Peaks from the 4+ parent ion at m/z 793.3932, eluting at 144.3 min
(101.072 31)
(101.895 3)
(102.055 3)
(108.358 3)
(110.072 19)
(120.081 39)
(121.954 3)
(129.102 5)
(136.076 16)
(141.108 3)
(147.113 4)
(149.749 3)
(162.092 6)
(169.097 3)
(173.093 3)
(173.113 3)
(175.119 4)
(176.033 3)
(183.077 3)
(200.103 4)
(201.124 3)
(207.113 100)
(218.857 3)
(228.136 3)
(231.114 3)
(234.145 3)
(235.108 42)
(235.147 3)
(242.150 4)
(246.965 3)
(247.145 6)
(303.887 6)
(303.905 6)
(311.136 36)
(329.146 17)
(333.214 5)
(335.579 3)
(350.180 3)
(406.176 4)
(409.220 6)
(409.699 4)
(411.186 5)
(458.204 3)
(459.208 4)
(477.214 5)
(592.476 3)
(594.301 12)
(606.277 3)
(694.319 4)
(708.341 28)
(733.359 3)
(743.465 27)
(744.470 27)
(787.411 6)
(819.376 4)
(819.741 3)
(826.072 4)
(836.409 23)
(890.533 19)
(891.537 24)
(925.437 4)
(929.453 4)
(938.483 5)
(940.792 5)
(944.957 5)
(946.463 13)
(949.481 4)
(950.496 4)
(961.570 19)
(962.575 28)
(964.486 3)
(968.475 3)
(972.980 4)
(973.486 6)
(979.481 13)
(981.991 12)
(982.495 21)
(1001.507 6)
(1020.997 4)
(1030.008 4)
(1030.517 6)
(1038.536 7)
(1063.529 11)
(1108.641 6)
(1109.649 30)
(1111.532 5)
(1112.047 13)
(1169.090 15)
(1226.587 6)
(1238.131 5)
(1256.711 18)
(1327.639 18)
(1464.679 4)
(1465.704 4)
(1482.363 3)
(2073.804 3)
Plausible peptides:
1. SFVSEFHNFLSGLQLHTNYLQNGQFSR (99%)
Mods: none
Molecular formula: C144H208N40O42
Calculated monoisotopic mass: 3169.5370 Da
Mass error: +2.1 ppm
Bonds covered: 17 of 26
Protein's organism: Homo sapiens
Residues whose order the peaks leave open: S1-F2, S4-H7, N8-F9, G12-L13, Q14-L15, G23-Q24, F25-S26
Explained peaks: 101.072 = immonium Q, 102.055 = immonium E, 110.072 = immonium H, 120.081 = immonium F, 136.076 = immonium Y, 175.119 = y1, 201.124 = internal LS, 207.113 = a2, 235.108 = b2, 242.150 = internal LQ, 247.145 = internal FV, 409.220 = y3, 409.699 = y7-H2O^2, 594.301 = y5, 708.341 = y6, 733.359 = b13^2, 819.376 = y7-NH3, 836.409 = y7, 929.453 = y16-H2O^2, 938.483 = y16^2, 946.463 = y24^3, 949.481 = y8, 964.486 = b17-NH3^2, 972.980 = b17^2, 973.486 = y17-NH3^2, 979.481 = y25^3, 981.991 = y17^2, 982.495 = y17^2+i, 1020.997 = b18-H2O^2, 1030.008 = b18^2, 1030.517 = b18^2+i, 1038.536 = y18^2, 1111.532 = b19^2, 1169.090 = y20^2, 1226.587 = y10, 1327.639 = y11, 1464.679 = y12, 1465.704 = b13

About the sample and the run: Sample from Homo sapiens. Proteins were subjected to digestion with trypsin. The experiment used HCD for fragmentation.